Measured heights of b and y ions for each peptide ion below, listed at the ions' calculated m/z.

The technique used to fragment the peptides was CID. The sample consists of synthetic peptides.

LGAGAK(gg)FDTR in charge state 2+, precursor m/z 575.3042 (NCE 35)
171.113 2 b2
175.119 3 y1
242.150 3 b3
276.167 100 y2
299.171 2 b4
370.208 5 b5
391.194 15 y3
426.222 4 y6(2+)
454.733 23 y7(2+)
490.251 46 y8(2+)
518.762 45 y9(2+)
538.262 36 y4
612.346 22 b6
759.415 8 b7
780.400 34 y5
851.437 11 y6
874.442 84 b8
908.458 18 y7
975.489 3 b9
979.496 3 y8
1036.517 2 y9

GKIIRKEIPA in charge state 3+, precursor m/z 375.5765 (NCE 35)
186.124 6 b2
187.108 16 y2
299.208 2 b3
300.192 2 y3
348.748 2 b6(2+)
357.219 2 y6(2+)
412.292 2 b4
413.269 12 b7(2+)
469.811 27 b8(2+)
470.303 100 y8(2+)
518.337 4 b9(2+)

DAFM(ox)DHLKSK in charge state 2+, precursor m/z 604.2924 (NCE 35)
234.145 20 y2
334.140 12 b3
362.240 15 y3
437.726 5 y7(2+)
475.324 12 y4
481.175 7 b4
511.260 32 y8(2+)
531.240 10 b9(2+)
546.779 100 y9(2+)
596.202 41 b5
612.383 44 y5
727.410 17 y6
733.261 12 b6
846.345 27 b7
874.445 15 y7
974.440 37 b8
1021.514 2 y8
1061.472 7 b9

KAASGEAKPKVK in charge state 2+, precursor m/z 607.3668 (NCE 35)
246.181 4 y2
271.176 1 b3
420.732 1 b9(2+)
471.329 17 y4
472.282 9 y9(2+)
484.780 17 b10(2+)
507.801 16 y10(2+)
534.314 59 b11(2+)
543.319 100 y11(2+)
544.273 15 b6
599.424 24 y5
615.310 8 b7
670.461 12 y6
743.405 21 b8
799.504 5 y7
856.525 11 y8
943.557 17 y9
968.552 14 b10
1014.594 10 y10
1067.621 7 b11
1085.631 14 y11

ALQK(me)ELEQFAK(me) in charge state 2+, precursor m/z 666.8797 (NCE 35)
232.166 10 y2
292.674 2 b5(2+)
313.187 9 b3
318.671 3 y5(2+)
349.216 3 b6(2+)
375.213 5 y6(2+)
379.234 19 y3
413.737 3 b7(2+)
455.298 7 b4
477.766 8 b8(2+)
507.293 73 y4
510.790 36 y8(2+)
551.301 7 b9(2+)
574.819 77 y9(2+)
584.340 39 b5
586.819 11 b10(2+)
631.361 45 y10(2+)
636.335 55 y5
697.424 23 b6
749.419 58 y6
826.467 78 b7
878.462 100 y7
954.525 29 b8
1020.572 53 y8
1101.594 13 b9
1148.631 12 y9
1172.631 29 b10

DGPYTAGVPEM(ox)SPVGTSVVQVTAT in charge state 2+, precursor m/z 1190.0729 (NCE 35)
519.277 4 y5
534.219 2 b5
605.257 6 b6
618.346 3 y6
662.278 3 b7
717.414 1 y7
761.346 96 b8
804.446 2 y8
962.515 7 y10
987.442 3 b10
1134.477 8 b11
1158.636 5 y12
1221.509 6 b12
1245.668 5 y13
1392.704 2 y14
1417.630 14 b14
1575.700 4 b16
1618.799 100 y16
1662.732 1 b17
1717.868 1 y17
1761.800 6 b18
1774.889 6 y18
1845.926 3 y19
1860.868 9 b19
1946.974 3 y20
1988.927 2 b20

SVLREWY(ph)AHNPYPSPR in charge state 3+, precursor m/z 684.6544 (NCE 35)
359.204 1 y3
415.711 1 y7(2+)
456.293 16 b4
484.241 4 y8(2+)
585.336 5 b5
611.774 23 b9(2+)
619.320 4 y5
641.274 3 y10(2+)
668.795 100 b10(2+)
716.373 81 y6
717.322 18 b11(2+)
734.314 3 y11(2+)
771.415 3 b6
798.853 11 b12(2+)
830.416 21 y7
890.896 1 b14(2+)
933.428 2 y14(2+)
967.474 1 y8
1014.444 3 b7
1085.482 12 b8
1222.541 4 b9
1336.583 1 b10